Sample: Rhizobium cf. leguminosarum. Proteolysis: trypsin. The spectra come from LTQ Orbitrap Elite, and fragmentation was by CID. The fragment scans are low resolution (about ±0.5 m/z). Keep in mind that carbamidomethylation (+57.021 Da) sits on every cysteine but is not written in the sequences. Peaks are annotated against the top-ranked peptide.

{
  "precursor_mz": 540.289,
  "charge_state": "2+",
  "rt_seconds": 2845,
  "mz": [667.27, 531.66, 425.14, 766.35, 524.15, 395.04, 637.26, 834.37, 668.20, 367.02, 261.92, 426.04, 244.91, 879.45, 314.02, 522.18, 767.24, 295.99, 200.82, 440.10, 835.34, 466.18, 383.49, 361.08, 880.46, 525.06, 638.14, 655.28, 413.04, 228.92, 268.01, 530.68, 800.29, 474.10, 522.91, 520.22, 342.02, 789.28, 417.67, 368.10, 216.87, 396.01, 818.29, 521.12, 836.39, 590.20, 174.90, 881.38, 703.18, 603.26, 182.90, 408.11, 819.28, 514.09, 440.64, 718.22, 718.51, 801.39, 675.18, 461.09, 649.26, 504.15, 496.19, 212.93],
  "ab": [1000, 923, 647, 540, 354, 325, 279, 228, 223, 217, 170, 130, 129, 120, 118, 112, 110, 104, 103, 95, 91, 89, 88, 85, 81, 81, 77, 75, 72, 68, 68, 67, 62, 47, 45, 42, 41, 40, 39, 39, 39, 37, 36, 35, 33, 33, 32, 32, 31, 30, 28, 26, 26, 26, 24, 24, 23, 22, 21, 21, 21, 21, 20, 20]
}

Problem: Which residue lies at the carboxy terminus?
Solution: Arginine (R)

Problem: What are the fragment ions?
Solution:
b3-H2O 295.99
b3 314.02
y3-NH3 408.11
y3 425.14
y3 isotope 426.04
y7^2 440.10
y4-H2O 520.22
b5-H2O 524.15
b5-H2O isotope 525.06
parent-H2O^2 531.66
b6-H2O 637.26
b6-H2O isotope 638.14
y5-H2O 649.26
b6 655.28
y5 667.27
y5 isotope 668.20
y6 766.35
y6 isotope 767.24
b7-H2O 800.29
b7-H2O isotope 801.39
b7 818.29
y7 879.45
y7 isotope 880.46

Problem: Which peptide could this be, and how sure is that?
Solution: EAIVEIYSR
Estimated confidence: secure, 99%

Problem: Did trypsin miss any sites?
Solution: The peptide contains none.

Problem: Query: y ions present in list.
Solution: y3, y5, y6 and y7.